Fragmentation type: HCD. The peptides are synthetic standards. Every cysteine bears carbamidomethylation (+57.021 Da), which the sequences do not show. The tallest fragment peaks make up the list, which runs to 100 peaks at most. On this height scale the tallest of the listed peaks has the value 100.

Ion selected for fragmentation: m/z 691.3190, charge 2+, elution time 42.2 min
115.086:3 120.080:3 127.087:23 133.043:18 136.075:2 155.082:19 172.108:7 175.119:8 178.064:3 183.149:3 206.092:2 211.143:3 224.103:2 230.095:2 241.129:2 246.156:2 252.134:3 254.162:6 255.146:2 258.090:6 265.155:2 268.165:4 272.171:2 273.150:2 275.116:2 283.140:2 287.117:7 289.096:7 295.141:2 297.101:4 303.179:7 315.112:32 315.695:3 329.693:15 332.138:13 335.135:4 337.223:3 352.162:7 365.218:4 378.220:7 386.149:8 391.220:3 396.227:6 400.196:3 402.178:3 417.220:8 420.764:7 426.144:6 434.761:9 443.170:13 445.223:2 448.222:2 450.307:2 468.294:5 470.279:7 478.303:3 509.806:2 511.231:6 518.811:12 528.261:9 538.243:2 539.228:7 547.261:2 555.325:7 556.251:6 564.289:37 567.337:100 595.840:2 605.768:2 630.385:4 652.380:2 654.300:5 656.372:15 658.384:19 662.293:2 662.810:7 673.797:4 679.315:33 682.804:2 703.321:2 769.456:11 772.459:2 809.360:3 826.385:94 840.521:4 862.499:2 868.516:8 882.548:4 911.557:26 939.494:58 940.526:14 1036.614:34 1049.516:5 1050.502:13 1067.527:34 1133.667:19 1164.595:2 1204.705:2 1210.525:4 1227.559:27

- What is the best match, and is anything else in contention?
  GPCQLFDFNGAR
Confidence: 99%

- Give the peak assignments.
  imm(F) at 120.080 | a2 at 127.087 | imm(C(cam)) at 133.043 | b2 at 155.082 | y1 at 175.119 | int(PC-CO) at 230.095 | y2 at 246.156 | int(PC) at 258.090 | a3 at 287.117 | int(CQ) at 289.096 | b3-H2O at 297.101 | y3 at 303.179 | b3 at 315.112 | int(PCQ) at 386.149 | y4-NH3 at 400.196 | int(CQL) at 402.178 | y4 at 417.220 | b4-NH3 at 426.144 | b4 at 443.170 | a5 at 528.261 | b5-H2O at 538.243 | b5-NH3 at 539.228 | y5-NH3 at 547.261 | b5 at 556.251 | y5 at 564.289 | y10-NH3²⁺ at 605.768 | y11-NH3²⁺ at 654.300 | y6-NH3 at 662.293 | y11²⁺ at 662.810 | y6 at 679.315 | p-NH3²⁺ at 682.804 | b6 at 703.321 | y7-NH3 at 809.360 | y7 at 826.385 | y9-H2O at 1049.516 | y9-NH3 at 1050.502 | y9 at 1067.527 | y10-NH3 at 1210.525 | y10 at 1227.559